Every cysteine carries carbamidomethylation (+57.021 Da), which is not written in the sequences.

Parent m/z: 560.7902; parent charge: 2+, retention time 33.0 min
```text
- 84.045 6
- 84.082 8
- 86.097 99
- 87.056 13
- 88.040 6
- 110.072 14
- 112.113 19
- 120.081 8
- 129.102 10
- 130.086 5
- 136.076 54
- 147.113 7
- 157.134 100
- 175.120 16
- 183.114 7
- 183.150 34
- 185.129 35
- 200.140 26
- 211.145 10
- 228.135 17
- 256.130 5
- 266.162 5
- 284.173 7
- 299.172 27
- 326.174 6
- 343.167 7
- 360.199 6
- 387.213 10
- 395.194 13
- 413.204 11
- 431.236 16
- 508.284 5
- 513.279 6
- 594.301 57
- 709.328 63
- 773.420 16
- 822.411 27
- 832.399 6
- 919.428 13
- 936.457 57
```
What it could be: {"AINLDYANAR": "secure"}
Molecular formula: C48H77N15O16; Precursor error: -1.3 ppm; Explained intensity: 74%; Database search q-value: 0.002; Protein's organism: Gibberella zeae; Residues whose order the peaks leave open: A1-I2, N8-A9
Marked peaks: a2 157.134, imm(L/I) 86.097, y6 709.328, y8 936.457, y5 594.301, imm(Y) 136.076, b2 185.129, y7 822.411, b3 299.172, IN-CO internal 200.140, IN internal 228.135, y1 175.120, y4 431.236, y8-NH3 919.428, imm(N) 87.056, imm(D) 88.040, y3 360.199

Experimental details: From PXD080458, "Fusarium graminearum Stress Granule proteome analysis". The analysed material came from Fusarium graminearum. Conditions of this sample: extract: stress granule-enriched fraction. Digestion was done with trypsin. The experiment used Q Exactive as its mass spectrometer.